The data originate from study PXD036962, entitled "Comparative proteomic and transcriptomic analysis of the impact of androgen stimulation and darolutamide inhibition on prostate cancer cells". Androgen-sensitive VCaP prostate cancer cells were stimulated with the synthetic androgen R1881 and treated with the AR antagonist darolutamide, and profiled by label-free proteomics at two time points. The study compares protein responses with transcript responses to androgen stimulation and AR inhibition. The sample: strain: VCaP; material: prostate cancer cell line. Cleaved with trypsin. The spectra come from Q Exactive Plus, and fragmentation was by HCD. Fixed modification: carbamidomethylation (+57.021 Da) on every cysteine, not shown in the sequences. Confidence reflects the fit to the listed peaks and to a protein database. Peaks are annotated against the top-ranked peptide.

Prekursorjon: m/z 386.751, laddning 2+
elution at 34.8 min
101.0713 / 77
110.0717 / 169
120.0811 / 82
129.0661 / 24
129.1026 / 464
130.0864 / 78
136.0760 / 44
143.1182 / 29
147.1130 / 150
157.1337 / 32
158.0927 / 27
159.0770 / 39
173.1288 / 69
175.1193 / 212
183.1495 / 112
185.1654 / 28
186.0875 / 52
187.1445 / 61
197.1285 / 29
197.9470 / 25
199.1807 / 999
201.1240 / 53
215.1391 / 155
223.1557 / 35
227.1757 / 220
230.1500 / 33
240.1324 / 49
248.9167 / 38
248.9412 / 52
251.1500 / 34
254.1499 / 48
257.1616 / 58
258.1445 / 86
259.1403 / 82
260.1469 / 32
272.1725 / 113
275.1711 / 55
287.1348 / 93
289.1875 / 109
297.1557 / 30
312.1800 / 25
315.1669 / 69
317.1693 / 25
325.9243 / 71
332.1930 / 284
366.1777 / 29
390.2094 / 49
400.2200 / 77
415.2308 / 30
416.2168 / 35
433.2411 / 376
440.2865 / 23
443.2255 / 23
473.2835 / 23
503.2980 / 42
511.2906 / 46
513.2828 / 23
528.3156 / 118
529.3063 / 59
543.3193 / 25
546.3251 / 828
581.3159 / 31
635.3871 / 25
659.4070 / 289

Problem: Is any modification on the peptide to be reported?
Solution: No modification to report.

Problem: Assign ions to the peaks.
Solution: a2 (199.1807); y5 (546.3251); y1-H2O (129.1026); y4 (433.2411); y6 (659.4070); y3 (332.1930); b2 (227.1757); internal LT (215.1391); y1 (147.1130); y5-H2O (528.3156); internal TGQ (287.1348); y2-NH3 (258.1445); y1-NH3 (130.0864); internal LTGQ (400.2200); Q immonium (101.0713); y3-NH3 (315.1669); internal LT-CO (187.1445); y2-H2O (257.1616); y2 (275.1711); internal GQ (186.0875); internal TG (159.0770); y4-NH3 (416.2168); y4-H2O (415.2308); internal LT-H2O (197.1285); internal GQ-CO (158.0927)

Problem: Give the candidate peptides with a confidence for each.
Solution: IILTGQK
Conf.: 99%
Alternative assignments: n/a

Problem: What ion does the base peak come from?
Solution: m/z 199.1807 is a2: the first 2 residues (II), charge 1+, minus CO.

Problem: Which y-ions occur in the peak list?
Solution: y1, y2, y3, y4, y5 and y6.

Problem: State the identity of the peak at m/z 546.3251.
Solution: m/z 546.3251, ion y5, the last 5 residues (LTGQK), charge 1+.

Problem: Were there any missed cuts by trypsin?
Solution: None were missed.